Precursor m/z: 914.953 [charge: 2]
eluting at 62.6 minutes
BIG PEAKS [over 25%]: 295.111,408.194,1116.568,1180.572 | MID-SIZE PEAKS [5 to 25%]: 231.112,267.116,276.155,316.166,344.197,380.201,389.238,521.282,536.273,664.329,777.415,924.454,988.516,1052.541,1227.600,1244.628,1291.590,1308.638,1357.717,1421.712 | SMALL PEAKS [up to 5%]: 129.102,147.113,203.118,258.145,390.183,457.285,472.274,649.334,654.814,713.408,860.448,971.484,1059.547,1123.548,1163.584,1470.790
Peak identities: 536.27 = y4; 664.33 = y5; 988.52 = y8-CH4SO; 380.20 = b7-H2O++; 276.16 = y2; 924.45 = y7; 389.24 = y3; 860.45 = y7-CH4SO; 147.11 = y1; 258.15 = y2-H2O; 129.10 = y1-H2O; 472.27 = y4-CH4SO
Plausible peptides:
1) MLHLQGPQM(ox)LQM(ox)LEK (confidence 65%)
2) M(ox)LHLQGPQMLQM(ox)LEK (confidence 25%)

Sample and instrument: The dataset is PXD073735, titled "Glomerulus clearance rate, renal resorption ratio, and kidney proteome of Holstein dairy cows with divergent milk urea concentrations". Species of origin: Bos taurus. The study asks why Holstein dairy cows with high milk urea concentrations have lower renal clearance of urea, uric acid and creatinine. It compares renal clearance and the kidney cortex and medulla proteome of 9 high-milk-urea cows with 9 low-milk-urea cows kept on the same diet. Sample conditions: strain: German Holstein; material: kidney cortex and medulla; medium: total mixed ration, 15% crude protein. Peptides were generated by digestion with trypsin. Analysis was carried out on Q Exactive HF.